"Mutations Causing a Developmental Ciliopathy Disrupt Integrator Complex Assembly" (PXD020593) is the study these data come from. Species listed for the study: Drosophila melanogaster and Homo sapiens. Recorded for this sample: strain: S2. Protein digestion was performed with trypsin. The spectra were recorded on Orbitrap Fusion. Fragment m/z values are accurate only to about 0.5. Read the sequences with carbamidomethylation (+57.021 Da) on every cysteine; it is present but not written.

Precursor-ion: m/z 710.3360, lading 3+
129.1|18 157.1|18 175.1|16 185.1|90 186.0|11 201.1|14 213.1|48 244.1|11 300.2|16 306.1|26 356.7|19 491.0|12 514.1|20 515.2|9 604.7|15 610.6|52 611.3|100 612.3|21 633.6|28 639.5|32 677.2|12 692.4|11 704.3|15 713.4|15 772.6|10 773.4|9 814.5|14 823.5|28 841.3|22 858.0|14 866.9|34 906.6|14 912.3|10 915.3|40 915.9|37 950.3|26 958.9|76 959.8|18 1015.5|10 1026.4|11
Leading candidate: VLSPSTCNDENAETPPNKR
Certainty: 99%
Chemical formula: C86H141N27O34S
Calculated mass: 2127.9855 Da
Precursor mass error: +0.3 ppm
Matched intensity: 74%
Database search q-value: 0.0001
Measured neutral mass: 2127.986 Da
Residues the ladder does not order: C7-E10, A12-E13, P15-K18
Fragment assignments: 611.3 = y5, 185.1 = a2, 958.9 = y17++, 610.6 = y16+++, 213.1 = b2, 915.3 = y16++, 866.9 = y15++, 639.5 = y17+++, 823.5 = y14++, 306.1 = y5++, 841.3 = y7 or b8-H2O, 612.3 = y5 13C, 514.1 = y9++, 356.7 = y6++, 157.1 = y1-H2O, 300.2 = b3, 175.1 = y1, 704.3 = p-H2O+++, 814.5 = y14-H2O++, 858.0 = y15-H2O++, 1026.4 = y9, 1015.5 = y18++, 912.3 = y8, 772.6 = y13++